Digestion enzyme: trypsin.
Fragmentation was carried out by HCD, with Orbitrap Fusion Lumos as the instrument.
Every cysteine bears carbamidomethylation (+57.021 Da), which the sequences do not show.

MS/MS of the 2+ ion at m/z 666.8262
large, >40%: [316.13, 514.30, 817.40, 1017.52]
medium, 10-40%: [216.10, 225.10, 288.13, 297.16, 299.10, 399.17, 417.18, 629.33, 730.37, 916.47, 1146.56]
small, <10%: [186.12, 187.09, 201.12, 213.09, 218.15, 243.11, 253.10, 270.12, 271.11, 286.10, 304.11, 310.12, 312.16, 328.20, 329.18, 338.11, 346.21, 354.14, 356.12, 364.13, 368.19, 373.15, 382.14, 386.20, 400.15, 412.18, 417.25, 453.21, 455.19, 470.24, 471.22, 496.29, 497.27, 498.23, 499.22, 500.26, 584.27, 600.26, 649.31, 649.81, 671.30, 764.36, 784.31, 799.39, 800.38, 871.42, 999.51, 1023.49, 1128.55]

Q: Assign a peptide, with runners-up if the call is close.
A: WETVSTDPAQAK 99%

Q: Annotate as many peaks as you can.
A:
m/z 218.15: y2
m/z 346.21: y3
m/z 417.25: y4
m/z 514.30: y5
m/z 629.33: y6
m/z 730.37: y7
m/z 817.40: y8
m/z 916.47: y9
m/z 1017.52: y10
m/z 1146.56: y11
m/z 316.13: b2
m/z 417.18: b3
m/z 201.12: y2-NH3
m/z 328.20: y3-H2O
m/z 329.18: y3-NH3
m/z 497.27: y5-NH3
m/z 799.39: y8-H2O
m/z 800.38: y8-NH3
m/z 999.51: y10-H2O
m/z 500.26: y10-H2O 2+
m/z 1128.55: y11-H2O
m/z 399.17: b3-H2O
m/z 498.23: b4-H2O
m/z 288.13: a2
m/z 213.09: int. DP
m/z 286.10: int. STD-H2O
m/z 297.16: int. PAQ
m/z 304.11: int. STD
m/z 368.19: int. PAQA
m/z 412.18: int. DPAQ